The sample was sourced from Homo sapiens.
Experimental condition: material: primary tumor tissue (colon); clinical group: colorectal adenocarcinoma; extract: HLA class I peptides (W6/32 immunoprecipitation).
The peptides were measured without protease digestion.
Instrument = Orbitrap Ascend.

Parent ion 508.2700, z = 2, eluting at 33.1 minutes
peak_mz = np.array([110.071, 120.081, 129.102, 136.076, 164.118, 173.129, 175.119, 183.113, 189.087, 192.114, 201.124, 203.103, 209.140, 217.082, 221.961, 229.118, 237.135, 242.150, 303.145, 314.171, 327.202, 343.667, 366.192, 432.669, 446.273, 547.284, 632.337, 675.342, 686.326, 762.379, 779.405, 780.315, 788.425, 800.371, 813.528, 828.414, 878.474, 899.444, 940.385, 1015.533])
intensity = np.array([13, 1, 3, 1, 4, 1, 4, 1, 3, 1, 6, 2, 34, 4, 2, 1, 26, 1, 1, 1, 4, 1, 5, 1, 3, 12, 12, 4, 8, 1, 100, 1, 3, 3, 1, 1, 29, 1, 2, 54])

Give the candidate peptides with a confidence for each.
* HVFGETVAR - 99%

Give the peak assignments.
* 779.405 = y7
* 1015.533 = parent
* 209.140 = a2
* 878.474 = y8
* 237.135 = b2
* 110.071 = Imm-H
* 632.337 = y6
* 201.124 = int TV
* 366.192 = b3-H2O
* 175.119 = y1
* 446.273 = y4
* 762.379 = y7-NH3
* 173.129 = int TV-CO
* 183.113 = int TV-H2O
* 120.081 = Imm-F

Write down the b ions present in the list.
b2.

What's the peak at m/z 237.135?
You are looking at b2 at m/z 237.135, which corresponds to the first 2 residues (HV), charge 1+.

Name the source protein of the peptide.
Sucrase-isomaltase, intestinal (SI, P14410), residues 707 to 715.

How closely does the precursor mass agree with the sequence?
Calc. m/z 508.2696, error +0.8 ppm.